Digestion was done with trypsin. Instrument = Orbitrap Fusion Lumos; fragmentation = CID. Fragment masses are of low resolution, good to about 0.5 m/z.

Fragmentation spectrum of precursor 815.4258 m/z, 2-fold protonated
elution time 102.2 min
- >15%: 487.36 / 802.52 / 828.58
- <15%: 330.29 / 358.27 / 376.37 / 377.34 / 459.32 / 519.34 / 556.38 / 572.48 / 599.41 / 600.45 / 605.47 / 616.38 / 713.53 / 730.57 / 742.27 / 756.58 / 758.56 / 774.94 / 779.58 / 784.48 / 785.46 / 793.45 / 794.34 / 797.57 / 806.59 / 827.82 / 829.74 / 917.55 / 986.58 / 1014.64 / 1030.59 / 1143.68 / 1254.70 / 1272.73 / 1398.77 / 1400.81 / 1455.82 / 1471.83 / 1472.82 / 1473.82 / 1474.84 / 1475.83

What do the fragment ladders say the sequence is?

The neutral mass of the precursor (m/z 815.4258, 2+) is 1628.837 Da.

Starting from water plus a proton (19.018), the y series reads from the C-terminus:
y(n) 519.34: +500.32 = a gap, left open
y(n) 616.38: +97.04 = P
y(n) 802.52: +186.14 = W
y(n) 917.55: +115.03 = D
y(n) 1030.59: +113.04 = L/I
y(n) 1143.68: +113.09 = L/I
y(n) 1272.73: +129.05 = E
From the final y ion to the whole peptide (MH+): 357.11 = Q with the terminal +229.16

Stepping through the b ions from the N-terminus, beginning from a proton (1.007):
b1 358.27: +357.26 = Q with the terminal +229.16
b2 487.36: +129.09 = E
b3 600.45: +113.09 = L/I
b4 713.53: +113.08 = L/I
b5 828.58: +115.05 = D
b6 1014.64: +186.06 = W
b(n) 1398.77: +384.13 = a gap, left open
b(n) 1455.82: +57.05 = G
The whole peptide (MH+ - H2O) lies 156.01 above the last b ion, matching R

The complement of y 519.34 lies 287.26 from b 1398.77: a gap consistent with M + R, or T + W

These singly charged ions give only part of the sequence: (+229.16)-QELLDWP(287.26 Da)GR. Mass does not tell L from I, so L stands for either.

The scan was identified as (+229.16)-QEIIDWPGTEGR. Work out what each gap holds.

GTE accounts for the 287.26 gap (calc. 287.112).
Its calculated mass is 1628.836 Da, and the precursor gives 1628.837.

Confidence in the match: confident
Fragment assignments: 519.34 y5, 616.38 y6 +P, 802.52 y7 +W, 917.55 y8 +D, 1030.59 y9 +I, 1143.68 y10 +I, 1272.73 y11 +E, 358.27 b1 +(+229.16)-Q, 487.36 b2 +E, 600.45 b3 +I, 713.53 b4 +I, 828.58 b5 +D, 1014.64 b6 +W, 1398.77 b10, 1455.82 b11 +G, 599.41 y6-NH3, 784.48 y7-H2O, 1254.70 y11-H2O, 330.29 a1, 459.32 a2, 572.48 a3, 986.58 a6, 806.59 prec-H2O^2, 829.74 b5 M+1